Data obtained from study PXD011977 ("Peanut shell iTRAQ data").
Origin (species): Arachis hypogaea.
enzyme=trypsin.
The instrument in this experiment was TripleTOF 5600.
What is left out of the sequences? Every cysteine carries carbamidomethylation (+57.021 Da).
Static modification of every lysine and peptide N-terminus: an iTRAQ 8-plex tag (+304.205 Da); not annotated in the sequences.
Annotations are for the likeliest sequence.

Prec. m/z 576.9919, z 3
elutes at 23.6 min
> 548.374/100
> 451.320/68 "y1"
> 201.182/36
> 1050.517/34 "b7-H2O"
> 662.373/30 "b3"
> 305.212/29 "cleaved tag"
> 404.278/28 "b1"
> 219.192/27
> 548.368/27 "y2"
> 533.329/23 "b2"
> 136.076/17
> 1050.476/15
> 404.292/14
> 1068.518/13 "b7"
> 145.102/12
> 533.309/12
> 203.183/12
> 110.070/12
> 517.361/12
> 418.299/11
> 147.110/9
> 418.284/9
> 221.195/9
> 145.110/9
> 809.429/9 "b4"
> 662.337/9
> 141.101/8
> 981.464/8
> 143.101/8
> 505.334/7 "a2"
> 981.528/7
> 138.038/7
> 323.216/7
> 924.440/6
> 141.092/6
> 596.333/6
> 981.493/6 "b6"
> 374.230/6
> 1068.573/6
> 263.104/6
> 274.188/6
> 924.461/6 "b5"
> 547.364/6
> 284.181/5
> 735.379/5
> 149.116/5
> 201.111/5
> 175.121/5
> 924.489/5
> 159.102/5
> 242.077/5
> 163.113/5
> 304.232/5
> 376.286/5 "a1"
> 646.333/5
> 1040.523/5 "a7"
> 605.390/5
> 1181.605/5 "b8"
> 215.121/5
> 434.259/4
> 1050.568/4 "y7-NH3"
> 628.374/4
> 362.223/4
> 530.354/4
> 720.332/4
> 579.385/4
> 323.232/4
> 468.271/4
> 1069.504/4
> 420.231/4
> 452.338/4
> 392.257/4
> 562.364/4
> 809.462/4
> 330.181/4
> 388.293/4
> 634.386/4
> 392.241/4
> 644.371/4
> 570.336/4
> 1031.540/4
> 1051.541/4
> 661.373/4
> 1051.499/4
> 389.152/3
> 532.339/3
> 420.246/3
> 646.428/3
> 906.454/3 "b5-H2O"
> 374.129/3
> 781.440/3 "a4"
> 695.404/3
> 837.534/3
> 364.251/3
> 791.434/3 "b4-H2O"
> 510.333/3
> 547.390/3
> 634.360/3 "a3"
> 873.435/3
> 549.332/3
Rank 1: VEEFDGSLPK
How sure: confident, 99%
Could also be: none found
Precursor error: -1.0 ppm | Share of listed intensity explained: 33% | Bonds covered: 9 of 9 | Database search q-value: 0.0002 | Precursor neutral mass: 1727.954 Da | Order taken from the database: none